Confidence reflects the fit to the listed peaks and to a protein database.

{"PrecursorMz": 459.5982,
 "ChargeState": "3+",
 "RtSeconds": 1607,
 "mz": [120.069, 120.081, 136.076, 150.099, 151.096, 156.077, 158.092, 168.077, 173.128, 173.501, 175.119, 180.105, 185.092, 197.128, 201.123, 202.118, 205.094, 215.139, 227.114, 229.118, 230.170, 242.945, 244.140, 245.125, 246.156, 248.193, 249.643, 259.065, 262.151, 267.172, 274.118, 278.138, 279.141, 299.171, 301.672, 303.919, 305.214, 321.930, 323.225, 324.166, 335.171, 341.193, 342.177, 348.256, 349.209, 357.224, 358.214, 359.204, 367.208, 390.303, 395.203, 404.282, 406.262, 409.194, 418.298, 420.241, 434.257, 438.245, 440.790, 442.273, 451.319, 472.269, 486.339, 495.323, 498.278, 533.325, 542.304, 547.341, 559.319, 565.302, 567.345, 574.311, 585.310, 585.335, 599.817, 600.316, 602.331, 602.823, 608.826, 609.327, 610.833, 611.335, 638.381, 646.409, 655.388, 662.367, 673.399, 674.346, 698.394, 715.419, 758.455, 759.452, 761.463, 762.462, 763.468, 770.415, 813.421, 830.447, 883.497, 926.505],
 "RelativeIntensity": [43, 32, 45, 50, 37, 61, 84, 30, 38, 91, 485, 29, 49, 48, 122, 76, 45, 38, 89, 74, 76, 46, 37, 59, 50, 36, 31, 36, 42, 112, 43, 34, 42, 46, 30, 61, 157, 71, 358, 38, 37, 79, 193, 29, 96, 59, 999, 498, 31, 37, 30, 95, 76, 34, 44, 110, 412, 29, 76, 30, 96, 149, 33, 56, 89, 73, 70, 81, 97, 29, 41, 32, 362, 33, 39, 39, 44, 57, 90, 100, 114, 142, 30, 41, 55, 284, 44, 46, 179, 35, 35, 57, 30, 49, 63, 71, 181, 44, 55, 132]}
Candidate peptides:
* (tmtpro)-EIDLSRPSR | 99%
Monoisotopic mass: 1375.7744 Da; Mass error: -1.2 ppm; Intensity explained: 56%; Protein match: Glutamate receptor ionotropic, NMDA 2A (Grin2a, Q00959); Taxon: Rattus norvegicus; Order not shown by the fragments: S5-R6
Explained peaks: 358.214 = y6(2+) | 359.204 = y3 | 175.119 = y1 | 434.257 = b1 | 585.310 = y5-NH3 | 662.367 = b3 | 342.177 = y3-NH3 | 813.421 = y7-NH3 | 698.394 = y6-NH3 | 305.214 = cleaved tag | 472.269 = y8(2+) | 926.505 = y8-NH3 | 201.123 = internal-LS | 349.209 = y6-H2O(2+) | 498.278 = y4-NH3 | 158.092 = y1-NH3 | 547.341 = b2 | 341.193 = y3-H2O | 406.262 = a1 | 229.118 = internal-ID | 357.224 = internal-LSR | 245.125 = y2-NH3 | 185.092 = internal-PS | 602.331 = y5 | 830.447 = y7 | 262.151 = y2 | 173.128 = internal-LS-CO | 244.140 = y2-H2O | 715.419 = y6 | 249.643 = y4-NH3(2+) | 301.672 = y5(2+) | 180.105 = y3(2+)

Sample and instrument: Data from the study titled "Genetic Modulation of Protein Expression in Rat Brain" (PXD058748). Sample origin: Rattus norvegicus. The sample: material: whole brain. The protein sample was treated with trypsin for digestion. Precursors were fragmented using HCD; instrument: Orbitrap Fusion.